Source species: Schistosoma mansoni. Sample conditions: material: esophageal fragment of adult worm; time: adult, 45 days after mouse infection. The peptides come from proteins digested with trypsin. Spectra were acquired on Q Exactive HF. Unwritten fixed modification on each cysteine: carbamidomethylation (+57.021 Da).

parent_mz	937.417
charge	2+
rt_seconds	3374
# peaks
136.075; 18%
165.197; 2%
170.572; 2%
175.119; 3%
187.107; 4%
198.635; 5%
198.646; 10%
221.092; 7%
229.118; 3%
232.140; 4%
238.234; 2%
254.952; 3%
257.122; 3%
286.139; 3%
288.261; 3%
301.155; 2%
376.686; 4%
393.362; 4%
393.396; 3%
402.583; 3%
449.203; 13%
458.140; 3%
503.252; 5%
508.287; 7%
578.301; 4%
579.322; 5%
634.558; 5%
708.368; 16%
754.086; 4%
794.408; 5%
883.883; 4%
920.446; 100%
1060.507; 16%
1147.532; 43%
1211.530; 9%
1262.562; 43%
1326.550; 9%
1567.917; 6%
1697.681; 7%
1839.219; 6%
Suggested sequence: YGLDVDSGM(+15.99)PDEALYGR (low) or YGIDVDSGM(+15.99)PDEALYGR (low)
Peak annotations (top candidate): 175.119 [y1] | 232.140 [y2] | 508.287 [y4] | 579.322 [y5] | 708.368 [y6] | 920.446 [y8] | 1211.530 [y11] | 1326.550 [y12] | 221.092 [b2] | 449.203 [b4] | 1060.507 [y10-CH4SO] | 1147.532 [y11-CH4SO] | 1262.562 [y12-CH4SO] | 229.118 [int. LD] | 286.139 [int. GLD] | 136.075 [immonium Y]